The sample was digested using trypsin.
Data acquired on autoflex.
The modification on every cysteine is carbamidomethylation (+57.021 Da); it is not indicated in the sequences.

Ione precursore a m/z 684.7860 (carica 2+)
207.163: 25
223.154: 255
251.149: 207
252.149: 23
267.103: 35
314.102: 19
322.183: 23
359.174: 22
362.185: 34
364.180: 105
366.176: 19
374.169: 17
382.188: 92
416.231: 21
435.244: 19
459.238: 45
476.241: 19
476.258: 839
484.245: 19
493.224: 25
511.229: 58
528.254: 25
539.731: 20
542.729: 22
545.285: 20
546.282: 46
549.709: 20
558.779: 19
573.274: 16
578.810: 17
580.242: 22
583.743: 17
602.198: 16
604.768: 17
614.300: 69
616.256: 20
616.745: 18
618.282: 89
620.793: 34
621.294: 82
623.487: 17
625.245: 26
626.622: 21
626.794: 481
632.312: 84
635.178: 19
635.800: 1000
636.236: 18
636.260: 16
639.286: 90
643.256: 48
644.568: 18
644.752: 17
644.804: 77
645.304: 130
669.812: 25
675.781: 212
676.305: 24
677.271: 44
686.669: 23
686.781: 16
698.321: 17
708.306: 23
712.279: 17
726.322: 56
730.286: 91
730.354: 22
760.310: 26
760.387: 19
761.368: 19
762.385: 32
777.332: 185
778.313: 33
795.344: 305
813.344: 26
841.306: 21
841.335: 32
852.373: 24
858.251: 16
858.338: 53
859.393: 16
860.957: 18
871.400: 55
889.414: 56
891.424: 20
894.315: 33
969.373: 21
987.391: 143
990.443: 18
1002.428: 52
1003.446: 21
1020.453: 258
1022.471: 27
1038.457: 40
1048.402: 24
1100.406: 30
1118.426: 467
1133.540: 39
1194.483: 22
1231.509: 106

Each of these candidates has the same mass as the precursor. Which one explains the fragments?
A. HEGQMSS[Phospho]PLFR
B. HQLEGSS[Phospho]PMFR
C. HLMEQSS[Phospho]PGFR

Candidate C, HLMEQSS[Phospho]PGFR. How many b and y ions does each candidate match? 4 for A, 4 for B and 14 for C.

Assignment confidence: very high, 99%
Explained peaks:
223.15	a2
251.15	b2
322.18	y2
362.19	y3-NH3
364.18	b3-H2O
374.17	internal LME
382.19	b3
459.24	y4-NH3
476.26	y4
493.22	b4-H2O
511.23	b4
545.29	y5-H3PO4
616.26	y10++
625.25	y5-H2O
632.31	y6-H3PO4
635.80	prec-H3PO4++
639.29	b5
643.26	y5
675.78	prec-H2O++
698.32	a6
708.31	b6-H2O
712.28	y6-H2O
726.32	b6
730.29	y6
795.34	b7-H3PO4
841.34	y7-NH3
858.34	y7
889.41	y8-H3PO4
969.37	y8-H2O
987.39	y8
1020.45	y9-H3PO4
1100.41	y9-H2O
1118.43	y9
1133.54	y10-H3PO4
1231.51	y10